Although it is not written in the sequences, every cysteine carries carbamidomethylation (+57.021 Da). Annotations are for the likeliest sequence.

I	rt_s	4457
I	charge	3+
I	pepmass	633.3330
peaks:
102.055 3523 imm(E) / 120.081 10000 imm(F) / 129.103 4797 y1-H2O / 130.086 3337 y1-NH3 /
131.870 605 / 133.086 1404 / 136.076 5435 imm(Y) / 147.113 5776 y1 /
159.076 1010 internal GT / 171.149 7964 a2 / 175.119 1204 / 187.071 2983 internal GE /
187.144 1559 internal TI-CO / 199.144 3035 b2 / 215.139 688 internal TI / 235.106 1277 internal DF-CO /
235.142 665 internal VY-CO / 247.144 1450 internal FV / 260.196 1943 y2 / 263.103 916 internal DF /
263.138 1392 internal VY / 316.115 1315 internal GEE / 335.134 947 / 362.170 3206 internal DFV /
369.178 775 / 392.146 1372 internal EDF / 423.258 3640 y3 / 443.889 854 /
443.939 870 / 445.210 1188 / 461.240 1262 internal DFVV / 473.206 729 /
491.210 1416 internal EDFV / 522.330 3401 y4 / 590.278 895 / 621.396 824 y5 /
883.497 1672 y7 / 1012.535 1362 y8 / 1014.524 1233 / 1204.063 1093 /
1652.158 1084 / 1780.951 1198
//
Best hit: VVGEEGTTIEDFVVYLK, 99%
Formula: C87H136N18O29 | Calculated monoisotopic mass: 1896.9721 Da | Precursor error: +2.7 ppm | Explained intensity: 85% | Bond coverage: 8 of 16 | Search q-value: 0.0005 | Protein match: V-type ATP synthase alpha chain (atpA, A0A0B7GVM1) | Residues whose order the peaks leave open: G3-I9, D11-F12

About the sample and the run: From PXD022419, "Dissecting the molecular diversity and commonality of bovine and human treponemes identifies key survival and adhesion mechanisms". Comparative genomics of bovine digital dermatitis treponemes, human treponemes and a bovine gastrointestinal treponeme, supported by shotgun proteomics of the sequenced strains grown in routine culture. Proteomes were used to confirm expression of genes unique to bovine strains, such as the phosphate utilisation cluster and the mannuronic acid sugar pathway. Sample details: material: cell pellet. Cleavage enzyme: trypsin. Acquisition was done on Q Exactive.